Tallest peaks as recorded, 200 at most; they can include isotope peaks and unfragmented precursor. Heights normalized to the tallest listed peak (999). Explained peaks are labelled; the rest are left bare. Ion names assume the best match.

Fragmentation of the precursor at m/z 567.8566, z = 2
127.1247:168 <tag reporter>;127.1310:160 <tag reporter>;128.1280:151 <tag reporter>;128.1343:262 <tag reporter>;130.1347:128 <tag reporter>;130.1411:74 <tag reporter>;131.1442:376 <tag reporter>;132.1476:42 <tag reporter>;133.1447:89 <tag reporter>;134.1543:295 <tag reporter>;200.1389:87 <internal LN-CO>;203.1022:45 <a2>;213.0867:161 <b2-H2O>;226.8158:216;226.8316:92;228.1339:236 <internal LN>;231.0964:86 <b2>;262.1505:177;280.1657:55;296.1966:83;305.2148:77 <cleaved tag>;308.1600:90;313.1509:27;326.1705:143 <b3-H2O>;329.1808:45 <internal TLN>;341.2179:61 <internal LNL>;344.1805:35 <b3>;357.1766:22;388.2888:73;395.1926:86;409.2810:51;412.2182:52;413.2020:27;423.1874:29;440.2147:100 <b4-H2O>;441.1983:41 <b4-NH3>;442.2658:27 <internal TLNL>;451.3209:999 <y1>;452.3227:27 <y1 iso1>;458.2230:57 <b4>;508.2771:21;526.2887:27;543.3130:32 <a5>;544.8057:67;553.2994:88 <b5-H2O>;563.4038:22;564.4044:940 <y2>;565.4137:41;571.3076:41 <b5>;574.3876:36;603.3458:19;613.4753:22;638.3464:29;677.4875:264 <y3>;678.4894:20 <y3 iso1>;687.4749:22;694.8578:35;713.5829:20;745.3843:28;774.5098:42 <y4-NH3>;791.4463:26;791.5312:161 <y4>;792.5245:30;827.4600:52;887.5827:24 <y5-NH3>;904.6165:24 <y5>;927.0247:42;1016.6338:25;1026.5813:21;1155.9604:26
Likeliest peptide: ETLNLLK[TMTpro]
Probability correct: 99%
Next best: none close
Molecular formula: C45[13C]7H92N10[15N]2O15
Precursor error: +0.5 ppm
Share of listed intensity explained: 77%
Cleavages seen: 5 of 6
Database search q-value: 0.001
Observed mass: 1133.699 Da
Residues the ladder does not order: E1-T2

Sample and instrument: Enzymatic digestion was performed using trypsin. The mass spectrometer used for acquisition was Orbitrap Fusion Lumos.